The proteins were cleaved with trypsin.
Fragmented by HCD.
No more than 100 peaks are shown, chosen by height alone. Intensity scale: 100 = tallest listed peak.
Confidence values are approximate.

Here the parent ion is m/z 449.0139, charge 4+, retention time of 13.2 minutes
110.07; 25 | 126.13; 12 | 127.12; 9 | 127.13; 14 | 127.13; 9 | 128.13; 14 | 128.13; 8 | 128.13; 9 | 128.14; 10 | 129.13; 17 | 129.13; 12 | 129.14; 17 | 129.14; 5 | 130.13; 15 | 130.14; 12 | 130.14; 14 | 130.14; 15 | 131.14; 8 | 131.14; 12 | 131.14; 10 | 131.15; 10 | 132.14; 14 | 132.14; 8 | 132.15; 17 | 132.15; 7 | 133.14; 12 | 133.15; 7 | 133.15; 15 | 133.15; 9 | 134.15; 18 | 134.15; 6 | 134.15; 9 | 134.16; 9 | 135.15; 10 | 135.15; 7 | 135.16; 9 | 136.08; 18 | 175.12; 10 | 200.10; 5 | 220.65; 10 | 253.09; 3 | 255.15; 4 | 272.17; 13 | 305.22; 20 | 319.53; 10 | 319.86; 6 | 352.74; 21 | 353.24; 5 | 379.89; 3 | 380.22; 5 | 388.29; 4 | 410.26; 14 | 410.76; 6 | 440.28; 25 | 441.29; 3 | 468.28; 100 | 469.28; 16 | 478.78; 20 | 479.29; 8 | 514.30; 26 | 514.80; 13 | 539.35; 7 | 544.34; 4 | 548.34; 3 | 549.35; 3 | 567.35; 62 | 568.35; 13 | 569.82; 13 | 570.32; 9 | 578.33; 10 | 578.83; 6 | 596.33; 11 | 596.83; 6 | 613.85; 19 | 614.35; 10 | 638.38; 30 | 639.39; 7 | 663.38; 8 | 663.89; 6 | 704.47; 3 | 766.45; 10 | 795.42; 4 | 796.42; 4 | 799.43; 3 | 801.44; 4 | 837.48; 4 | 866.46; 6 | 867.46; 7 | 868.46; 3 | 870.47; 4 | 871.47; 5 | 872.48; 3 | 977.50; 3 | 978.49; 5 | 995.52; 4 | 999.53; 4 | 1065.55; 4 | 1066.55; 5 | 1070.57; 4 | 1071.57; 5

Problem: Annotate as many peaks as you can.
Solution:
110.07: immonium H
126.13: reporter
127.12: reporter
127.13: reporter
127.13: reporter
128.13: reporter
128.13: reporter
128.13: reporter
128.14: reporter
129.13: reporter
129.13: reporter
129.14: reporter
129.14: reporter
130.13: reporter
130.14: reporter
130.14: reporter
130.14: reporter
131.14: reporter
131.14: reporter
131.14: reporter
131.15: reporter
132.14: reporter
132.14: reporter
132.15: reporter
132.15: reporter
133.14: reporter
133.15: reporter
133.15: reporter
133.15: reporter
134.15: reporter
134.15: reporter
134.15: reporter
134.16: reporter
135.15: reporter
135.15: reporter
135.16: reporter
136.08: immonium Y
175.12: y1
200.10: internal-AQ
253.09: internal-HD
255.15: y2-NH3
272.17: y2
305.22: tag ion
319.53: y5+++
319.86: y5+++ isotope
352.74: y3++
353.24: y3++ isotope
410.26: y4++
410.76: y4++ isotope
440.28: a1
441.29: a1 isotope
468.28: b1
469.28: b1 isotope
478.78: y5++
479.29: y5++ isotope
514.30: y6++
514.80: y6++ isotope
539.35: a2
548.34: internal-DK[TMTpro]
567.35: b2
568.35: b2 isotope
569.82: y7-NH3++
570.32: y7-NH3++ isotope
578.33: y7++
578.83: y7++ isotope
613.85: y8++
614.35: y8++ isotope
638.38: b3
639.39: b3 isotope
663.38: y9++
663.89: y9++ isotope
704.47: y3
766.45: b4
837.48: b5

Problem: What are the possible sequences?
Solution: [TMTpro]-YVAQAHDK[TMTpro]PR
Match confidence: 0.99
Not ruled out: none close

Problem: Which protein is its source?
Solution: Heat shock protein 75 kDa, mitochondrial (TRAP1, Q12931), residues 317 to 326.

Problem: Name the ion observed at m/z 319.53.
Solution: m/z 319.53 is assigned as y5+++, that is, the last 5 residues (HDKPR), charge 3+.